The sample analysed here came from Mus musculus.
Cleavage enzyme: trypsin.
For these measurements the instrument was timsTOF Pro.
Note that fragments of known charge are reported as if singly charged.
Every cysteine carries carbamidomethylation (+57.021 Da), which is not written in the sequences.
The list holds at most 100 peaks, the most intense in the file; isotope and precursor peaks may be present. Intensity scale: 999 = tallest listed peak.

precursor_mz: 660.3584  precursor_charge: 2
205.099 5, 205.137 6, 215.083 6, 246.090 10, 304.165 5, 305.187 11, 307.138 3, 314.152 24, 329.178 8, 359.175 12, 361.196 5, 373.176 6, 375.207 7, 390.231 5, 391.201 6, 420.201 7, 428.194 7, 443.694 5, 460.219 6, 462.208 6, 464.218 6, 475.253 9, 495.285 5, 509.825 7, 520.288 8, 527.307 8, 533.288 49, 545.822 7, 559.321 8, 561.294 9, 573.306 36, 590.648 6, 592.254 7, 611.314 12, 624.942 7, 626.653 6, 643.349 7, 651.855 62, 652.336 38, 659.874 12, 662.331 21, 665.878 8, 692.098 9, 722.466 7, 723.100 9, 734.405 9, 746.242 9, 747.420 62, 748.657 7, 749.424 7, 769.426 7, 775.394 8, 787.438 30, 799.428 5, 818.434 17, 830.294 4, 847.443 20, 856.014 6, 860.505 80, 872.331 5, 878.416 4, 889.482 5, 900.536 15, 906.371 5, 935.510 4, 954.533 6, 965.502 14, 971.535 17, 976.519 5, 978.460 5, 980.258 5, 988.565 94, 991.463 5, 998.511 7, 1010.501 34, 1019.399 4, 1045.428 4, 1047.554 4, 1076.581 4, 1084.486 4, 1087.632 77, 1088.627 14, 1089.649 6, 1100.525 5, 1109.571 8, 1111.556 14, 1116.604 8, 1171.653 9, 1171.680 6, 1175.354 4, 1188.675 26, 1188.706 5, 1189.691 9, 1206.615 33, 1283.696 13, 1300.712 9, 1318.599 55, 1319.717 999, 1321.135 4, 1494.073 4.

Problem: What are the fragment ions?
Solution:
| m/z | ion |
|---|---|
| 305.19 | y(3) |
| 420.20 | y(4) |
| 533.29 | y(5) |
| 747.42 | y(6) |
| 860.51 | y(7) |
| 988.57 | y(8) |
| 1087.63 | y(9) |
| 1188.68 | y(10) |
| 460.22 | b(4) |
| 573.31 | b(5) |
| 787.44 | b(6) |
| 900.54 | b(7) |
| 1116.60 | b(9) |
| 971.54 | y(8)-NH3 |
| 1171.65 | y(10)-NH3 |
| 215.08 | b(2)-H2O |
| 314.15 | b(3)-H2O |
| 769.43 | b(6)-H2O |
| 998.51 | b(8)-NH3 |
| 205.10 | a(2) |
| 304.17 | a(3) |
| 651.86 | precursor-NH3²⁺ |
| 1319.72 | precursor |
| 329.18 | internal-TVQ |
| 1088.63 | y(9) isotope |

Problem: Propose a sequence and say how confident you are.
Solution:
#1 MTVQIK[+86.0368]LDTGK, probability 0.90

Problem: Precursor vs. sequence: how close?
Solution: The mass error is -10.9 ppm, as the calculated m/z is 660.3656.

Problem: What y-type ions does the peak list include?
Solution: y3, y4, y5, y6, y7, y8, y9 and y10.

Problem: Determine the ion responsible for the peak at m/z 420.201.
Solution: The peak at m/z 420.201 is y(4): the last 4 residues (DTGK), charge 1+.